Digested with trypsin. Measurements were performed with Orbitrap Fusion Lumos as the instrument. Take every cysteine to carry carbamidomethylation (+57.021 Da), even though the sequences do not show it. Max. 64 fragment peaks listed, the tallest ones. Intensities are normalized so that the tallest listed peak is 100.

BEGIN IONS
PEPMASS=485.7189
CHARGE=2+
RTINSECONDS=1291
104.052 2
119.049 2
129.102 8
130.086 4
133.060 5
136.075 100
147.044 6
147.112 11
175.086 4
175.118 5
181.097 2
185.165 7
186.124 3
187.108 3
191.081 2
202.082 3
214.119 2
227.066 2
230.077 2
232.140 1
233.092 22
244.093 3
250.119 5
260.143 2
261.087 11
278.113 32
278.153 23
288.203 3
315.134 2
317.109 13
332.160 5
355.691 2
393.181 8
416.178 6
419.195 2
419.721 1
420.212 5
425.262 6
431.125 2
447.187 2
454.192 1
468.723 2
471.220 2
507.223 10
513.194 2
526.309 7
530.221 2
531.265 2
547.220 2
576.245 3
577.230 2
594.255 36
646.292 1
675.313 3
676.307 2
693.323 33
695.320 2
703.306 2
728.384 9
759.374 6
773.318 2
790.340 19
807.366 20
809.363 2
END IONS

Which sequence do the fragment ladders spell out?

The precursor at m/z 485.7189, charge 2+, has a neutral mass of 969.423 Da.

y-ion ladder, read starting at the C-terminus, from H2O plus a proton (19.018):
y1 147.112: +128.094 = K
y2 278.153: +131.041 = M
y3 393.181: +115.028 = D
y4 507.223: +114.042 = N
y5 594.255: +87.032 = S
y6 693.323: +99.068 = V
y7 807.366: +114.043 = N
What is left from the last y ion to MH+: 163.06 = Y

Peptide: YNVSNDMK | calculated mass: 969.423 Da.

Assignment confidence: secure
Peak identities: 147.112 (y1), 278.153 (y2), 393.181 (y3), 507.223 (y4), 594.255 (y5), 693.323 (y6), 807.366 (y7), 278.113 (b2), 129.102 (y1-H2O), 130.086 (y1-NH3), 260.143 (y2-H2O), 576.245 (y5-H2O), 577.230 (y5-NH3), 675.313 (y6-H2O), 790.340 (y7-NH3), 261.087 (b2-NH3), 447.187 (b4-NH3), 250.119 (a2), 186.124 (internal NV-CO), 187.108 (internal VS), 202.082 (internal SN), 214.119 (internal NV), 230.077 (internal ND), 317.109 (internal SND), 416.178 (internal VSND), 104.052 (M immonium), 136.075 (Y immonium)